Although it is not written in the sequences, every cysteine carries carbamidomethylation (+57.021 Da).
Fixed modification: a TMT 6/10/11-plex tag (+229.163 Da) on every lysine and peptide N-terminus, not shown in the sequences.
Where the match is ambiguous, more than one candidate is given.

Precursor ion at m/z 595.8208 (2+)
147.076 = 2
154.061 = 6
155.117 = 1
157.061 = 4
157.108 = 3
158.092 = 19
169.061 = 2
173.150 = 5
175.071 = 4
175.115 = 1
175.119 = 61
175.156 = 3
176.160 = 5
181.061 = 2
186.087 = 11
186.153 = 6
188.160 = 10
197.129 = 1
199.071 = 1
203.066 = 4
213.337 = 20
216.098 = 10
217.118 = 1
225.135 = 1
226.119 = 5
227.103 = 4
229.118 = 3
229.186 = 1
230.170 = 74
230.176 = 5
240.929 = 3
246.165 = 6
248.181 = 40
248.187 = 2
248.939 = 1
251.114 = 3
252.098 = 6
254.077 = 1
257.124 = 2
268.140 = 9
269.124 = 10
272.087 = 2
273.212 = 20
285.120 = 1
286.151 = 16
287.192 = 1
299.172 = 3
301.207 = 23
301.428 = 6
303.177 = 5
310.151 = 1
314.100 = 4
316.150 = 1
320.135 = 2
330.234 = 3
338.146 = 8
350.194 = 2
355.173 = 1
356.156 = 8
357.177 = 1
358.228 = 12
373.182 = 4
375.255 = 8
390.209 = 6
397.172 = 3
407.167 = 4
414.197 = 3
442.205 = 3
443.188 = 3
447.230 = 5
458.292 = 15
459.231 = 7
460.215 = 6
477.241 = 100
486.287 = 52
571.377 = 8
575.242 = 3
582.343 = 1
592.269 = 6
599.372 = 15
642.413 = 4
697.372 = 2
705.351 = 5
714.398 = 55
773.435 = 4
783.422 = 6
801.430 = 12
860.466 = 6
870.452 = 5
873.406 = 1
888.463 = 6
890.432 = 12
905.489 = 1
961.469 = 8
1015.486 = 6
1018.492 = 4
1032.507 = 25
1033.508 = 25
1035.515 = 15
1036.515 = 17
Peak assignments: y1 +R (175.119), y2 +Q (303.177), y3 +S (390.209), y4 +S (477.241), y5 +D (592.269), y6 +L (705.351), y8 +GQ (890.432), b1 +A (301.207), b2 +G (358.228), b3 +Q (486.287), b4 +L (599.372), b5 +D (714.398), b6 +S (801.430), b7 +S (888.463), y1-18 (157.108), y1-17 (158.092), y2-17 (286.151), y3-17 (373.182), y4-18 (459.231), y4-17 (460.215), y5-17 (575.242), y8-17 (873.406), b4-17 (582.343), b5-17 (697.372), b6-18 (783.422), b7-18 (870.452), a1 (273.212), a2 (330.234), a3 (458.292), a4 (571.377), a6 (773.435), a7 (860.466), int(SS-28) (147.076), int(SS-18) (157.061), int(SS) (175.071), int(GQ) (186.087), int(DS) (203.066), int(SQ) (216.098), int(LD) (229.118), int(GQL) (299.172), int(LDS) (316.150), int(QLD) (357.177), int(GQLD) (414.197), cleaved tag (230.170)
Proposed peptide: AGQLDSSQR (very strong, 99%)
Mods: only the fixed ones | Formula: C45[13C]4H84N15[15N]O18 | Bond coverage: 8 of 8 | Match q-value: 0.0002 | Source protein: Neuron navigator 1 (Nav1, Q8CH77) | Location: 928-936

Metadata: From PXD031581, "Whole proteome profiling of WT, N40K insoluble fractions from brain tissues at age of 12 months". Taxon: Mus musculus. Conditions of this sample: run type: fraction series; material: hippocampus; time: 12 months of age; extract: RIPA-insoluble fraction (8 M urea, 2% SDS); tmt mix: wild type and N40K transgenic; fraction: 28. Protease: trypsin. The fragmentation method was HCD, and the measurements were made on Q Exactive HF.